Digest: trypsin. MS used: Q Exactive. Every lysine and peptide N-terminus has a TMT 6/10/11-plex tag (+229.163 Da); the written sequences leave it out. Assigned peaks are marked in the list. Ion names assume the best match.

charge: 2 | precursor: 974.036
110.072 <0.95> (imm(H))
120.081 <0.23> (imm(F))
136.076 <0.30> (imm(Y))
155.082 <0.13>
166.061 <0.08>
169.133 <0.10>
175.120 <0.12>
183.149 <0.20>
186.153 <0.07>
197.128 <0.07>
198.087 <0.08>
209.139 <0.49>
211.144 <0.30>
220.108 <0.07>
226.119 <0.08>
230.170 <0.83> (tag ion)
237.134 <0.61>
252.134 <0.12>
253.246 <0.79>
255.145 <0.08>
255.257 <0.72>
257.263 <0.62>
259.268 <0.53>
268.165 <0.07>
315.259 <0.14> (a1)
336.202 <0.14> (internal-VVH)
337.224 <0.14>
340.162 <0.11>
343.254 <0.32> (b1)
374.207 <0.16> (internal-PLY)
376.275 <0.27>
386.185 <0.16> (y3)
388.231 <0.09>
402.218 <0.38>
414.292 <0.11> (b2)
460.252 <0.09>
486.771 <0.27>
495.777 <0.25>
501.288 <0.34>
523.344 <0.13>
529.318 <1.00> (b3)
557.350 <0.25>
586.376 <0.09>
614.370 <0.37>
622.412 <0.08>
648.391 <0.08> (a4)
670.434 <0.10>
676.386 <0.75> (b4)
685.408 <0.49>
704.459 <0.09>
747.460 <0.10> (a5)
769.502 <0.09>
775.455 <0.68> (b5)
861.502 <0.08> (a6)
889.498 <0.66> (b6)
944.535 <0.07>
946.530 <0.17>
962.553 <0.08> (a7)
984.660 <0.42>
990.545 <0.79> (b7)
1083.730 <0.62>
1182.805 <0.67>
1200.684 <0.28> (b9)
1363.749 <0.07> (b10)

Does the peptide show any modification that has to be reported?
No, none.

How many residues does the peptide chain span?
15 residues.

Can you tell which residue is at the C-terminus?
Methionine, i.e. M.

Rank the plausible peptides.
LADFVNTPLYVVHVM, confident